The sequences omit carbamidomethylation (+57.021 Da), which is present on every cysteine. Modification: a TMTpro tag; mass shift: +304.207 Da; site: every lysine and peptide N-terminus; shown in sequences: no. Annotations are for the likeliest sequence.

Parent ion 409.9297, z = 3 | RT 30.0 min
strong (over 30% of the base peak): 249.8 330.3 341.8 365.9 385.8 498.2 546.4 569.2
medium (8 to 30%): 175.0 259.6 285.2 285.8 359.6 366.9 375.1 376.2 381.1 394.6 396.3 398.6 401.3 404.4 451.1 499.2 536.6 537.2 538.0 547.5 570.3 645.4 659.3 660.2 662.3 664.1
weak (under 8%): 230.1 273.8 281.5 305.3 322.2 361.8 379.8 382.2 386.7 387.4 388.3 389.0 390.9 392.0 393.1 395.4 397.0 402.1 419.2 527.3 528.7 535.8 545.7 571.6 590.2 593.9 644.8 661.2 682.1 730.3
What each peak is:
175.0,y1
401.3,y3
498.2,y4
249.8,y4++
569.2,y5
285.2,y5++
341.8,y6++
546.4,b3
659.3,b4
330.3,b4++
730.3,b5
365.9,b5++
527.3,b8++
499.2,y4 iso1
547.5,b3 iso1
570.3,y5 iso1
660.2,b4 iso1
Proposed peptides:
- PSGLAPILR, 0.99
Modified residues: only the fixed ones | Molecular formula: C50[13C]7H99N13[15N]2O14 | Theoretical neutral mass: 1226.7671 Da | Error: +0.1 ppm | Matched intensity: 53% | Bonds covered: 5 of 8 | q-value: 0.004 | Species: Homo sapiens | Neutral mass: 1226.767 Da | Residues whose order the peaks leave open: P1-G3

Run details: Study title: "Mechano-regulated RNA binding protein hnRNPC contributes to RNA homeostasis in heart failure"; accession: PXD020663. Species: Homo sapiens. Protein digestion was performed with trypsin. Tandem mass spectra were obtained on Orbitrap Fusion Lumos by means of CID fragmentation. Fragment tolerance: 0.5 m/z.